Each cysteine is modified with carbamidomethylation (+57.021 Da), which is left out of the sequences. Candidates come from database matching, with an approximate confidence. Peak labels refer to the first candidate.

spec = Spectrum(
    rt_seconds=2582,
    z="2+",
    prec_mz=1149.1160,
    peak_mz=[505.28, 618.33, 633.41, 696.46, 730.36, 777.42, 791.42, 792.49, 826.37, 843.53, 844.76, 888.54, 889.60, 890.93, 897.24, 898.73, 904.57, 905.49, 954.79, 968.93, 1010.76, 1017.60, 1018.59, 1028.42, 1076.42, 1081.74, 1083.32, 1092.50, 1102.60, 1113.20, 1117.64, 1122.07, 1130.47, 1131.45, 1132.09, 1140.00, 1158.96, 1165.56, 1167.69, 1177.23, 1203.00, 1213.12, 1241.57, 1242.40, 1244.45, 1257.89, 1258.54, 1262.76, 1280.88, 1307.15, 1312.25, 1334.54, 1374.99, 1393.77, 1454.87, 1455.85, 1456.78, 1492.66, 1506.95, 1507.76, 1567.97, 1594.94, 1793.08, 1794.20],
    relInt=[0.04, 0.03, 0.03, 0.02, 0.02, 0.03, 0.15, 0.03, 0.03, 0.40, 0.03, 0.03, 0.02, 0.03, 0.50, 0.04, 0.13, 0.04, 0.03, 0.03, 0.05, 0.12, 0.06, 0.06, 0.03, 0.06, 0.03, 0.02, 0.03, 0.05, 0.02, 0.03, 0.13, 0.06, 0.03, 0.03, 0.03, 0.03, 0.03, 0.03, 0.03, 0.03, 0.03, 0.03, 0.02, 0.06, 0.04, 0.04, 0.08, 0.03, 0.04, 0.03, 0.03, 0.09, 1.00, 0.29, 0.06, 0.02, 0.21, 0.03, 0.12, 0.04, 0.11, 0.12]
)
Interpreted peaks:
- y5, 633.41
- y7, 791.42
- y8, 904.57
- y9, 1017.60
- y13, 1454.87
- y14, 1567.97
- y16, 1793.08
- y16²⁺, 897.24
- b4, 505.28
- b6, 730.36
- b7, 843.53
- b10, 1167.69
- b11, 1280.88
- b12, 1393.77
- b13, 1506.95
- b7-NH3, 826.37
- b11-H2O, 1262.76
- y7 M+1, 792.49
- y8 M+1, 905.49
- y9 M+1, 1018.59
- y13 M+1, 1455.85
- b13 M+1, 1507.76
- y16 M+1, 1794.20
Likeliest peptide: IEFDPQLPNLLLLSAEDLEK
Certainty: almost certain, 99%
Not ruled out: -
Precursor mass error: -1.2 ppm; Bond coverage: 8 of 19; Neutral mass: 2296.217 Da

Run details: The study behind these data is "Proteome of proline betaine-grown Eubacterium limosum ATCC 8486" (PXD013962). Taxonomy: Eubacterium limosum. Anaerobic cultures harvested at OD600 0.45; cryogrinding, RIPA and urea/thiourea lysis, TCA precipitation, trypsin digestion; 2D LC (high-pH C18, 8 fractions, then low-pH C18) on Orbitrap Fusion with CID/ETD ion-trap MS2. The sample: strain: ATCC 8486; material: cells; medium: defined medium with 50 mM proline betaine; treatment: growth substrate proline betaine. Protease: trypsin. Instrument = Orbitrap Fusion. Low-resolution MS/MS; allow 0.5 m/z on fragment masses.